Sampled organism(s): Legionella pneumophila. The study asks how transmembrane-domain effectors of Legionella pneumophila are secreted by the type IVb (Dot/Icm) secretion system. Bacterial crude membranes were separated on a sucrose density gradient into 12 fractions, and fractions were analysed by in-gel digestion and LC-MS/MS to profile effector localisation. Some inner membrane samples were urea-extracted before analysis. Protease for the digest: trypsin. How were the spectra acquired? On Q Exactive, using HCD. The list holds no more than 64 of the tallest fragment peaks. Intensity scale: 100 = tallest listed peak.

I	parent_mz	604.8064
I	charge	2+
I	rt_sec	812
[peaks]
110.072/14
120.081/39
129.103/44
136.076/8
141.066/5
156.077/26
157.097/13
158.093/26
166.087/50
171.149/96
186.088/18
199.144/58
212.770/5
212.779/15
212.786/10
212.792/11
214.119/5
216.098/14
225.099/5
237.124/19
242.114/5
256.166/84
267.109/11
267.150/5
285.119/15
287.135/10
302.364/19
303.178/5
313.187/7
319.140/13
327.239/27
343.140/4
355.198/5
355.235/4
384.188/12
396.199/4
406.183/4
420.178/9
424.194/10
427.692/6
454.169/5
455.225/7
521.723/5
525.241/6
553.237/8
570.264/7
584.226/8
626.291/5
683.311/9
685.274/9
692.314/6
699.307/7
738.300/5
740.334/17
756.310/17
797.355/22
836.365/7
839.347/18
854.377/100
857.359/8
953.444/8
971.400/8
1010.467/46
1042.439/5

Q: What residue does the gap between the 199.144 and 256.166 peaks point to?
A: Gap of 57.022 observed, consistent with residue mass 57.021 for glycine (G).

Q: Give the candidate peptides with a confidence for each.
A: VVGVGGGGGNAVEH (prob. 99%)

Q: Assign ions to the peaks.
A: 156.077 -> y1 +H | 285.119 -> y2 +E | 384.188 -> y3 +V | 455.225 -> y4 +A | 626.291 -> y6 +GN | 683.311 -> y7 +G | 740.334 -> y8 +G | 797.355 -> y9 +G | 854.377 -> y10 +G | 427.692 -> y10(2+) | 953.444 -> y11 +V | 1010.467 -> y12 +G | 199.144 -> b2 +VV | 256.166 -> b3 +G | 355.235 -> b4 +V | 267.109 -> y2-H2O | 836.365 -> y10-H2O | 171.149 -> a2 | 327.239 -> a4 | 129.103 -> internal VG-CO | 157.097 -> internal VG | 158.093 -> internal NA-CO | 186.088 -> internal NA | 214.119 -> internal GVG | 313.187 -> internal VGVG | 110.072 -> imm(H)

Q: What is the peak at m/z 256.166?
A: The peak at m/z 256.166 is assigned to b3, which represents the first 3 residues (VVG), charge 1+.